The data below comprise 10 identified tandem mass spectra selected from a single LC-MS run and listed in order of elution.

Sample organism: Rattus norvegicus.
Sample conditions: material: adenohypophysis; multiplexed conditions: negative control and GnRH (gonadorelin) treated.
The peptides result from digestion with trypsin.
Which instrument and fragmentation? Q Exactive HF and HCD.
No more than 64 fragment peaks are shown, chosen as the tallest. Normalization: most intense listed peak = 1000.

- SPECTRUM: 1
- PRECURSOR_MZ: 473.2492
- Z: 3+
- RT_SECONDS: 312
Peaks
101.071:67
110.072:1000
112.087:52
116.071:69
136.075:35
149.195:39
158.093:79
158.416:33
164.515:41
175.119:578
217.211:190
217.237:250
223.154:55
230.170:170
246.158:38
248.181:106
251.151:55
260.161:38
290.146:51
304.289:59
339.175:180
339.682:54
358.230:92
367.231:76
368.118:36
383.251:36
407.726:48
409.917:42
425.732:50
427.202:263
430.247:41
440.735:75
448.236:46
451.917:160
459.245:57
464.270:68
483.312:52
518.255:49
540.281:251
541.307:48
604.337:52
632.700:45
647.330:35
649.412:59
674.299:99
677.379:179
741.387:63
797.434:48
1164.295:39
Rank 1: (tmt)-M(ox)AVGHHIHDR (confidence 99%)
Precursor mass error: +0.7 ppm | Share of listed intensity explained: 53% | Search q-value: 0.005 | Protein's organism: Rattus norvegicus
Matched peaks: 110.072 -> immonium H, 175.119 -> y1, 427.202 -> y3, 540.281 -> y4, 339.175 -> y5++, 230.170 -> tag ion, 158.093 -> y1-NH3, 741.387 -> b5, 604.337 -> b4, 112.087 -> immonium R-NH3, 483.312 -> b3-CH4SO, 290.146 -> y2, 448.236 -> b2

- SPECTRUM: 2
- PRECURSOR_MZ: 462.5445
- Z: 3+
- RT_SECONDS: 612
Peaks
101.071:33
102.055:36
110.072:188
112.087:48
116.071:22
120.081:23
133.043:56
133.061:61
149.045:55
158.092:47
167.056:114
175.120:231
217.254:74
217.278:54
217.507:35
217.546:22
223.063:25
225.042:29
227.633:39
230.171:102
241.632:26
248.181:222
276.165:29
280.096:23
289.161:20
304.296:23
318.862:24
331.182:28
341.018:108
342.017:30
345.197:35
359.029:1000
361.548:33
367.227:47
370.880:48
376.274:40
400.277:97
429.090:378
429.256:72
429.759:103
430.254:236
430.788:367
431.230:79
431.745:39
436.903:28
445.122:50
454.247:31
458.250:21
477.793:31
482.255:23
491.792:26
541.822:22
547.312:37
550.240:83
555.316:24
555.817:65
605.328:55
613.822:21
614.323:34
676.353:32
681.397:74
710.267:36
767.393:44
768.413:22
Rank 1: (tmt)-VAM(ox)EC(cam)SC(cam)QR (confidence 90%)
Precursor mass error: +1.2 ppm | Share of listed intensity explained: 16% | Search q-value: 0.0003 | Protein's organism: Rattus norvegicus
Matched peaks: 175.120 -> y1, 230.171 -> tag ion, 400.277 -> b2, 550.240 -> y4, 133.043 -> immonium C(cam), 112.087 -> immonium R-NH3, 158.092 -> y1-NH3, 547.312 -> b3, 710.267 -> y5, 102.055 -> immonium E, 101.071 -> immonium Q, 676.353 -> b4

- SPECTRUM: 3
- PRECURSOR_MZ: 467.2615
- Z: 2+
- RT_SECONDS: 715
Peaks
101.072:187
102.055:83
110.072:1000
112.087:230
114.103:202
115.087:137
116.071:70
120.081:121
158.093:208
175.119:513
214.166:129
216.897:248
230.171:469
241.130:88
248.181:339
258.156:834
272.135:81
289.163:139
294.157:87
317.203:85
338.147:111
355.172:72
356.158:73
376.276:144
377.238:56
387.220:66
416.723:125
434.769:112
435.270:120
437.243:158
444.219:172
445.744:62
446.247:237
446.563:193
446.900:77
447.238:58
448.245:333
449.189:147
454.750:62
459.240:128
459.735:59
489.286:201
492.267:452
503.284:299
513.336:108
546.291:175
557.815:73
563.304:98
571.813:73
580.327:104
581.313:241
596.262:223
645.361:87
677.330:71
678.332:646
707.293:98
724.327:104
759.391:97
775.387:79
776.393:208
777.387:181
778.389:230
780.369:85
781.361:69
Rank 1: (tmt)-GGMAVNR (confidence 90%)
Precursor mass error: +2.1 ppm | Share of listed intensity explained: 16% | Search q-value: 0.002 | Protein's organism: Rattus norvegicus
Matched peaks: 175.119 -> y1, 230.171 -> tag ion, 112.087 -> immonium R-NH3, 158.093 -> y1-NH3, 546.291 -> b4, 289.163 -> y2, 645.361 -> b5, 272.135 -> y2-NH3

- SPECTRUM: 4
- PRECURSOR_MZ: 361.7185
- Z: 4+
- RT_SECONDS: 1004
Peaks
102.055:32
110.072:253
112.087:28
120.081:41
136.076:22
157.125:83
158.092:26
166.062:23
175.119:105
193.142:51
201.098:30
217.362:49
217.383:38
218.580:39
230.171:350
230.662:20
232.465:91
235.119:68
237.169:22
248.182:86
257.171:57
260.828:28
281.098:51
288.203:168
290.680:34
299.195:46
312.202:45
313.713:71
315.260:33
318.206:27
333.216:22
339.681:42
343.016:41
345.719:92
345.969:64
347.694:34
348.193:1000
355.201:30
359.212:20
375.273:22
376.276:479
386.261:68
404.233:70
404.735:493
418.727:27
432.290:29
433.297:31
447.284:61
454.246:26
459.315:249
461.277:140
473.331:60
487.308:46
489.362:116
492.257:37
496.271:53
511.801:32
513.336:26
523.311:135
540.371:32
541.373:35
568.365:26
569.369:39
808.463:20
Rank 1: (tmt)-RGHDLIM(ox)K(tmt) (confidence 99%)
Precursor mass error: +1.1 ppm | Share of listed intensity explained: 61% | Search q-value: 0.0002 | Protein's organism: Rattus norvegicus
Matched peaks: 348.193 -> b4++, 404.735 -> b5++, 376.276 -> y1, 230.171 -> tag ion, 110.072 -> immonium H, 459.315 -> y2-CH4SO, 461.277 -> b6++, 523.311 -> y2, 345.719 -> precursor-CH4SO++++, 232.465 -> b4+++, 345.969 -> precursor-CH4SO++++ isotope, 339.681 -> b4-NH3++, 290.680 -> b3++, 112.087 -> immonium R-NH3, 808.463 -> b5

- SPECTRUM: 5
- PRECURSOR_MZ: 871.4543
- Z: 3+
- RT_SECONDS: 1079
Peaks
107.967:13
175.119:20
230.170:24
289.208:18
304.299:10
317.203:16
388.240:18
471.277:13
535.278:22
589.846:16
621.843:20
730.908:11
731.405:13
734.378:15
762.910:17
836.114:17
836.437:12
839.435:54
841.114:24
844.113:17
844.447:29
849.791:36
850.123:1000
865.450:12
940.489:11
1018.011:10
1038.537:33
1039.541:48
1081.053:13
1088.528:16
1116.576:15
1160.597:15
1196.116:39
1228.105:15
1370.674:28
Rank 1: (tmt)-SAM(ox)PVQQVRPGQPQEQSAVSSR (confidence 90%)
Precursor mass error: +2.7 ppm | Share of listed intensity explained: 79% | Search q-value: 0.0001
Matched peaks: 850.123 -> precursor-CH4SO+++, 1039.541 -> y19++, 1038.537 -> b17-H2O++, 1370.674 -> y13, 230.170 -> tag ion, 535.278 -> b3, 175.119 -> y1, 621.843 -> b9++, 388.240 -> b2, 289.208 -> a1, 762.910 -> b12++, 317.203 -> b1, 1088.528 -> y10, 734.378 -> y7, 471.277 -> b3-CH4SO, 731.405 -> b5, 865.450 -> precursor-H2O+++

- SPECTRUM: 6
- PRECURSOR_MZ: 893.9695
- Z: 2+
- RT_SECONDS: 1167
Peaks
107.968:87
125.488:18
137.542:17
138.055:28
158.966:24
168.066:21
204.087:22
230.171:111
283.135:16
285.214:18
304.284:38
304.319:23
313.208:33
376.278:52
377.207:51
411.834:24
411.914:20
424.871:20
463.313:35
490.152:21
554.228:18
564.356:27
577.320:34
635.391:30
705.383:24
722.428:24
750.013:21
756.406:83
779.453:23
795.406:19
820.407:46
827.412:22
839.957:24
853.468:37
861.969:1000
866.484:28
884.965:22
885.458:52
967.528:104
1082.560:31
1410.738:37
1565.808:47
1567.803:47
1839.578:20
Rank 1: (tmt)-M(ox)SLQDTSGSATSK(tmt) (confidence 99%)
Precursor mass error: +3.4 ppm | Share of listed intensity explained: 69% | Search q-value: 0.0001 | Protein's organism: Rattus norvegicus
Matched peaks: 861.969 -> precursor-CH4SO++, 230.171 -> tag ion, 967.528 -> y8, 376.278 -> y1, 885.458 -> precursor-NH3++, 377.207 -> b1, 820.407 -> b5, 1410.738 -> y12, 463.313 -> y2, 577.320 -> b3, 1082.560 -> y9, 635.391 -> y4, 866.484 -> y7, 564.356 -> y3, 722.428 -> y5, 705.383 -> b4, 779.453 -> y6, 884.965 -> precursor-H2O++

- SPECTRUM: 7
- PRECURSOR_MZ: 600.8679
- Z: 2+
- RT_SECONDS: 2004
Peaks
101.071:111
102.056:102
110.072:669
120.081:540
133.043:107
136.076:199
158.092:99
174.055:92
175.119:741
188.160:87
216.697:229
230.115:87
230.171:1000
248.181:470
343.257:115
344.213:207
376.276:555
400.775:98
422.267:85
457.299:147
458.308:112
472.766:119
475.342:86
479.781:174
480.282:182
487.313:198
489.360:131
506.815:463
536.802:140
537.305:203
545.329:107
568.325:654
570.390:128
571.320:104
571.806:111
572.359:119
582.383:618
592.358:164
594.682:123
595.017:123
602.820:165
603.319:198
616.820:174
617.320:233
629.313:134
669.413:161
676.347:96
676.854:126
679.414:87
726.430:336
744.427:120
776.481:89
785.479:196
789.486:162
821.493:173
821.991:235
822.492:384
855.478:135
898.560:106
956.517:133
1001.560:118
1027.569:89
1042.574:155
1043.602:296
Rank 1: (tmt)-NLITNLQR (confidence 99%)
Precursor mass error: +1.9 ppm | Share of listed intensity explained: 23% | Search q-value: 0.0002 | Protein's organism: Rattus norvegicus
Matched peaks: 230.171 -> tag ion, 175.119 -> y1, 726.430 -> y6-H2O, 344.213 -> b1, 785.479 -> b5, 592.358 -> precursor-NH3++, 457.299 -> b2, 570.390 -> b3, 101.071 -> immonium Q, 898.560 -> b6, 158.092 -> y1-NH3

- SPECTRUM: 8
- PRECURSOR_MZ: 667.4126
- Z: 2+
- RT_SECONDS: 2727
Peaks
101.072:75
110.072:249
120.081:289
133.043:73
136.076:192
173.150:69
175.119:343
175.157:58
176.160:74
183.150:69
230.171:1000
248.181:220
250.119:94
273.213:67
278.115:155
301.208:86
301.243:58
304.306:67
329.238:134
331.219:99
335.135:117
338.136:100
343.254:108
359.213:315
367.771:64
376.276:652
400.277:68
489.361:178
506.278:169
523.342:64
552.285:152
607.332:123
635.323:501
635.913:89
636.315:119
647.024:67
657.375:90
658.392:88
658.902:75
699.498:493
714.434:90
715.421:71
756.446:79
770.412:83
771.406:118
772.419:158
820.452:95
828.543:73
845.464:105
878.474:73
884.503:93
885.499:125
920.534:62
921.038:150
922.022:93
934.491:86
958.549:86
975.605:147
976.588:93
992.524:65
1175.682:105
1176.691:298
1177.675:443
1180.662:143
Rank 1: (tmt)-EFEPLLK(tmt) (confidence 99%)
Precursor mass error: +3.6 ppm | Share of listed intensity explained: 43% | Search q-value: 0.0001
Matched peaks: 230.171 -> tag ion, 376.276 -> y1, 635.323 -> b3, 699.498 -> y4, 359.213 -> b1, 120.081 -> immonium F, 489.361 -> y2, 506.278 -> b2, 975.605 -> y6, 607.332 -> a3, 845.464 -> b5, 331.219 -> a1, 958.549 -> b6, 658.902 -> precursor-NH3++, 828.543 -> y5

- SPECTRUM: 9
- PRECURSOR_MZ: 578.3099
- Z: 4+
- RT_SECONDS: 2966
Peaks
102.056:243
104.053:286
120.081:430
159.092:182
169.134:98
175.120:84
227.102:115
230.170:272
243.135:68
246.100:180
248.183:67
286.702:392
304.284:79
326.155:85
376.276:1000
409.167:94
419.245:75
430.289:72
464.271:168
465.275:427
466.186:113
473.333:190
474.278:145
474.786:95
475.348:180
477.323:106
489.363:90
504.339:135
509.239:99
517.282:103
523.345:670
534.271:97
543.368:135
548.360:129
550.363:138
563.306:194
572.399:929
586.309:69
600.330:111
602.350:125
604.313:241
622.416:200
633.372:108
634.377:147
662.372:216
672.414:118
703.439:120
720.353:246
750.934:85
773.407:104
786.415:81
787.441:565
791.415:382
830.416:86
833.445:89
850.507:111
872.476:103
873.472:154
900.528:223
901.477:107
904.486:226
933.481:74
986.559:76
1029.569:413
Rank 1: (tmt)-FEGVELNTDEPPMVFK(tmt) (confidence 99%)
Precursor mass error: +3.7 ppm | Share of listed intensity explained: 35% | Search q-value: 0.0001 | Protein's organism: Rattus norvegicus
Matched peaks: 376.276 -> y1, 523.345 -> y2, 120.081 -> immonium F, 791.415 -> b5, 104.053 -> immonium M, 230.170 -> tag ion, 102.056 -> immonium E, 662.372 -> b4, 622.416 -> y3, 563.306 -> b3, 634.377 -> a4, 850.507 -> y5, 773.407 -> b5-H2O, 326.155 -> internal-PPM

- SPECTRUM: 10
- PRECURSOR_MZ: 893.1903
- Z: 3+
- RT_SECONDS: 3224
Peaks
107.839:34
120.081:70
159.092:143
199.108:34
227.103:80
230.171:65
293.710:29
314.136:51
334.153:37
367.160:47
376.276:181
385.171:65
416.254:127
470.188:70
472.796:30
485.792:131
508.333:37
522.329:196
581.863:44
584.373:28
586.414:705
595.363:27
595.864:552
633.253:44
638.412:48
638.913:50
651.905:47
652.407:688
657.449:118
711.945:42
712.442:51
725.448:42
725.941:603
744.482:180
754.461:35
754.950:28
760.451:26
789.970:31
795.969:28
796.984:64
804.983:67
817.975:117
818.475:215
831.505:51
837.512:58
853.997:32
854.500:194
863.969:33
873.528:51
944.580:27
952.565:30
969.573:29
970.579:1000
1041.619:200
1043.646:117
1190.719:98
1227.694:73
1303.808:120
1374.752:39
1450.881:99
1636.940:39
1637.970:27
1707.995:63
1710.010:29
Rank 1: (tmt)-K(tmt)EDLVFIFWAPESAPLK(tmt) (confidence 99%)
Precursor mass error: -0.3 ppm | Share of listed intensity explained: 81% | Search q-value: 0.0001
Matched peaks: 970.579 -> y7, 586.414 -> y3, 652.407 -> b7++, 725.941 -> b8++, 595.864 -> b6++, 1041.619 -> y8, 522.329 -> b5++, 854.500 -> b10++, 376.276 -> y1, 744.482 -> y5, 159.092 -> immonium W, 485.792 -> y7++, 416.254 -> b3++, 1303.808 -> b7, 657.449 -> y4, 1043.646 -> b5, 1450.881 -> b8, 1190.719 -> b6, 227.103 -> internal-PE, 1227.694 -> y9, 120.081 -> immonium F, 230.171 -> tag ion, 385.171 -> internal-APES, 1707.995 -> b10, 873.528 -> y6, 314.136 -> internal-PES, 831.505 -> b3, 1636.940 -> b9, 1374.752 -> y10, 334.153 -> internal-FW, 199.108 -> internal-PE-CO, 952.565 -> y7-H2O, 472.796 -> b4++, 293.710 -> y3++, 944.580 -> b4